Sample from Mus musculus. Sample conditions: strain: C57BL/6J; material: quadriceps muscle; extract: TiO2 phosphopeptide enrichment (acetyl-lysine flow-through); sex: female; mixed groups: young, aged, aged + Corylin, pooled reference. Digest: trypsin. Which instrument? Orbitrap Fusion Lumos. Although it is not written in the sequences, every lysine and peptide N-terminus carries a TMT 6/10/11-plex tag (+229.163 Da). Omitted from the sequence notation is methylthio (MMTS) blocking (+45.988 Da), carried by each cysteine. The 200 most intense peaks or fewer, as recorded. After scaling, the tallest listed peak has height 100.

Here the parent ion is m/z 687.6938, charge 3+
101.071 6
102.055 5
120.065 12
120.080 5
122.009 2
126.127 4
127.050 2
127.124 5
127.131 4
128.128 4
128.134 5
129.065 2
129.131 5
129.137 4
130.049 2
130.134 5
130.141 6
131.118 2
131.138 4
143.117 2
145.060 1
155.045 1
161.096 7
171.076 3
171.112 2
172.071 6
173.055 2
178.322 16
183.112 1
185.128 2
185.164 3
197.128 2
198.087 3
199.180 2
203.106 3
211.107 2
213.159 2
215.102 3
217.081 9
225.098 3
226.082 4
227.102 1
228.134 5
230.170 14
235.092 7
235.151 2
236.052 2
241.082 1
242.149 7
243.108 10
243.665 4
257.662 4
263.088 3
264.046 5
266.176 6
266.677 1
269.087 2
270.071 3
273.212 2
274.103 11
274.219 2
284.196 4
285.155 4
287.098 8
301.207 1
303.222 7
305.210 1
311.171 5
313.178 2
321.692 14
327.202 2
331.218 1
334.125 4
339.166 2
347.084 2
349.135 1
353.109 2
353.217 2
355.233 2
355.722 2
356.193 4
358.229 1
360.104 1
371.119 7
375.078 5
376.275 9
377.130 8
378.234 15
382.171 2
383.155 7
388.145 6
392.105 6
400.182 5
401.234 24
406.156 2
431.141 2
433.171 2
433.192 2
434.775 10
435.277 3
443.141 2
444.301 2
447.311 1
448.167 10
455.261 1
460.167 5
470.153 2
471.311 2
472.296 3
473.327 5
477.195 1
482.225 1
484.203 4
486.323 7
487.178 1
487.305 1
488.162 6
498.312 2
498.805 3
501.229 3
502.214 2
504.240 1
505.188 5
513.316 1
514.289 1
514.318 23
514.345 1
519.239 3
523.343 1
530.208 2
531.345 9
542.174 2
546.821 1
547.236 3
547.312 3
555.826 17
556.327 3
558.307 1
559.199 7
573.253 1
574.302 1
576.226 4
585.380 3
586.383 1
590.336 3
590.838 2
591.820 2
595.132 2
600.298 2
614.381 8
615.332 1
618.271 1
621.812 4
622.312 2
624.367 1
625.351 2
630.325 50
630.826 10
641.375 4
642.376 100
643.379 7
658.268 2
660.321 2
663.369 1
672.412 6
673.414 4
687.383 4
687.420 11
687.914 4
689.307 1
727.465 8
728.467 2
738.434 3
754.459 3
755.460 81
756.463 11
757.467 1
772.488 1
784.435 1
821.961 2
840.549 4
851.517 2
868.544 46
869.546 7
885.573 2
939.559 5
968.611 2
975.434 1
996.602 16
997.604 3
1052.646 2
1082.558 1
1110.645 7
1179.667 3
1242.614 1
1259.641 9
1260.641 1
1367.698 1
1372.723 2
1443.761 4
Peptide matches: {"GNLQLLQNCLAVLNGDT": "99%"}
Modifications: only the fixed ones
Formula: C84[13C]4H150N23[15N]O28S2
Calculated mass: 2060.0597 Da
Intensity explained: 58%
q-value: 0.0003
Protein match: Sorting nexin-6 (Snx6, Q6P8X1)
Location: 390-406
Taxon: Mus musculus
Neutral mass: 2060.060 Da
Peak assignments: 642.376 b_4, 755.460 b_5, 868.544 b_6, 401.234 b_2, 514.318 b_3, 996.602 b_7, 230.170 tag ion, 120.065 y_1, 756.463 b_5 M+1, 274.103 y_3-H2O, 243.108 int. QN, 448.167 int. NCLA, 217.081 y_2-H2O, 1259.641 b_9, 377.130 int. NCL, 614.381 a_4, 727.465 a_5, 287.098 int. NGD, 242.149 int. LQ, 869.546 b_6 M+1, 1110.645 b_8, 235.092 y_2, 643.379 b_4 M+1, 486.323 a_3, 392.105 int. QNC, 388.145 y_4-H2O, 172.071 int. NG, 101.071 immonium Q, 130.141 reporter, 228.134 int. NL, 264.046 int. NC, 128.134 reporter, 505.188 int. LQNC, 102.055 y_1-H2O, 130.134 reporter, 400.182 int. LNGD, 127.124 reporter, 129.131 reporter, 129.137 reporter, 128.128 reporter, 334.125 int. CLA, 127.131 reporter, 356.193 int. NLQ, 840.549 a_6, 126.127 reporter, 131.138 reporter, 284.196 int. LAV, 285.155 int. LNG, 1443.761 b_11, 501.229 y_5-H2O, 997.604 b_7 M+1, 185.164 int. VL-CO, 263.088 int. CL, 519.239 y_5, 738.434 b_5-NH3, 433.192 int. CLAV, 173.055 int. GD, 502.214 y_5-NH3, 213.159 int. VL, 355.233 int. LQL, 600.298 y_6-H2O, 236.052 int. NC-CO, 171.112 int. AV, 327.202 int. VLN, 143.117 int. AV-CO, 185.128 int. LA, 406.156 y_4, 728.467 a_5 M+1, 625.351 b_4-NH3, 851.517 b_6-NH3, 1372.723 b_10, 968.611 a_7, 145.060 int. GD-CO, 1260.641 b_9 M+1, 624.367 b_4-H2O, 1242.614 b_9-NH3, 757.467 b_5 M+2